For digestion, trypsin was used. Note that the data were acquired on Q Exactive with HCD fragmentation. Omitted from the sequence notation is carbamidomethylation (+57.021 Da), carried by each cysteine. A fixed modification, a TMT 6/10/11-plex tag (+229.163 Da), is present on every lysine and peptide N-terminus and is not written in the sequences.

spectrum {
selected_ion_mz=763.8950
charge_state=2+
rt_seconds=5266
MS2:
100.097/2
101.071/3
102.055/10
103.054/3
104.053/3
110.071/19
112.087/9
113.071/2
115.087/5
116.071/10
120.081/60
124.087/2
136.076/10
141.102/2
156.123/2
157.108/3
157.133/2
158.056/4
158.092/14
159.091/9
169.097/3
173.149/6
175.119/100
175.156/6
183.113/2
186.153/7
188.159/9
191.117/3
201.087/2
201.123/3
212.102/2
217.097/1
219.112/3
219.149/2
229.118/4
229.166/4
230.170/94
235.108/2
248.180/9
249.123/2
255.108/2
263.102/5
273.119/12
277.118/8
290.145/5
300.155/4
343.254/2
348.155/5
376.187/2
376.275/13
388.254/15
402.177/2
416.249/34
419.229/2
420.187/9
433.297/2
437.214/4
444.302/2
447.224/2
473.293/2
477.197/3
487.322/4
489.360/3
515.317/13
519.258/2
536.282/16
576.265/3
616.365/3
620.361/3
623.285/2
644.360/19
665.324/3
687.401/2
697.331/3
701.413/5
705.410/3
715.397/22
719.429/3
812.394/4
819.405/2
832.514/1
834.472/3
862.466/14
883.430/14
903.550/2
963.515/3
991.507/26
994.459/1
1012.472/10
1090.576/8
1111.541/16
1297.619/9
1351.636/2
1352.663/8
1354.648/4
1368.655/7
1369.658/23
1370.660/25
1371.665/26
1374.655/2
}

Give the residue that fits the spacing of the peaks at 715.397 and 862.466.
The residue matching the gap of 147.069 is phenylalanine (F), residue mass 147.068.

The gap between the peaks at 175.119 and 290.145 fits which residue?
Gap: 115.026 | Match: aspartate (D) | Residue mass: 115.027

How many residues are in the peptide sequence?
10 residues long.

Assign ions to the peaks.
175.119 = y1, 290.145 = y2, 437.214 = y3, 536.282 = y4, 665.324 = y5, 812.394 = y6, 883.430 = y7, 1012.472 = y8, 1111.541 = y9, 416.249 = b1, 515.317 = b2, 644.360 = b3, 715.397 = b4, 862.466 = b5, 991.507 = b6, 1090.576 = b7, 1352.663 = b9, 157.108 = y1-H2O, 158.092 = y1-NH3, 273.119 = y2-NH3, 420.187 = y3-NH3, 519.258 = y4-NH3, 994.459 = y8-H2O, 388.254 = a1, 487.322 = a2, 616.365 = a3, 687.401 = a4, 834.472 = a5, 963.515 = a6, 191.117 = int. AF-CO, 201.087 = int. EA, 201.123 = int. VE-CO, 219.112 = int. AF, 229.118 = int. VE, 235.108 = int. FD-CO, 249.123 = int. FE-CO, 263.102 = int. FD, 277.118 = int. FE, 300.155 = int. VEA, 348.155 = int. EAF, 376.187 = int. FEV, 447.224 = int. VEAF, 477.197 = int. EAFE, 102.055 = immonium E, 112.087 = immonium R-NH3, 120.081 = immonium F, 159.091 = immonium W, 230.170 = whole tag

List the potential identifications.
WVEAFEVFDR 99%

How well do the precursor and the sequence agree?
Theory gives m/z 763.8957; the error is then -0.9 ppm.

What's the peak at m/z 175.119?
The identity of the m/z 175.119 peak is y1: the last residue (R), charge 1+.